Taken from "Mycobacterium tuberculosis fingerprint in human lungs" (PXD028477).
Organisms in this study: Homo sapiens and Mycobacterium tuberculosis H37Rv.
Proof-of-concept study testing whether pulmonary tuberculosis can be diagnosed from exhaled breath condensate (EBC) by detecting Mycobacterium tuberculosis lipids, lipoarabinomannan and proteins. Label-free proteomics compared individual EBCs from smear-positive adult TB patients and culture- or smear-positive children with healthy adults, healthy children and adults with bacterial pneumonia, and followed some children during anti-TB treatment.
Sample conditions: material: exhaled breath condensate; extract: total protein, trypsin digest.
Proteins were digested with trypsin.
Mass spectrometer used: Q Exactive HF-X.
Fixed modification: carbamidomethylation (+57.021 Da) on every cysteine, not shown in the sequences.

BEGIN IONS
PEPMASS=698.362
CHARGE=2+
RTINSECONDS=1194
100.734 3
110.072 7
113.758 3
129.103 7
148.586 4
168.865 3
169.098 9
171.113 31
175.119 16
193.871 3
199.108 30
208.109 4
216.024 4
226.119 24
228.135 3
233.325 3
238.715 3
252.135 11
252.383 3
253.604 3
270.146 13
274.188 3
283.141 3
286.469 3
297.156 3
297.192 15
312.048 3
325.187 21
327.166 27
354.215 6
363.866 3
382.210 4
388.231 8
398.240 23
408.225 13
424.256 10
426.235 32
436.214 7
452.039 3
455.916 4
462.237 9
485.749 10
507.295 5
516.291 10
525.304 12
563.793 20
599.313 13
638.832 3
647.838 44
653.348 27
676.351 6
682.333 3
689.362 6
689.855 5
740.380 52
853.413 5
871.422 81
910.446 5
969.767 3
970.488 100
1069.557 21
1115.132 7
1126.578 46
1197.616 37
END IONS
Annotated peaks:
y1 +R: 175.12
y2 +V: 274.19
y3 +N: 388.23
y4 +Q: 516.29
y5 +H: 653.35
y6 +S: 740.38
y7 +M: 871.42
y7++: 436.21
y8 +V: 970.49
y8++: 485.75
y9 +V: 1069.56
y10 +G: 1126.58
y10++: 563.79
y11 +A: 1197.62
y11++: 599.31
y12++ +P: 647.84
b2 +TP: 199.11
b3 +A: 270.15
b4 +G: 327.17
b5 +V: 426.24
b6 +V: 525.30
y7-H2O: 853.41
y12-H2O++: 638.83
b3-H2O: 252.14
b5-H2O: 408.23
b6-H2O: 507.30
a2: 171.11
a5: 398.24
parent-H2O++: 689.36
parent-NH3++: 689.86
int PA: 169.10
int PAG: 226.12
int AGV: 228.14
int PAGV: 325.19
int PAGVV: 424.26
imm H: 110.07
Likeliest peptide: TPAGVVMSHQNVR, 99%
PTMs: none
Elemental formula: C58H98N20O18S
Intensity explained: 86%
Bonds covered: 12 of 12
Taxon: Mycobacterium tuberculosis
Measured neutral mass: 1394.709 Da
Stretches of unproven order: none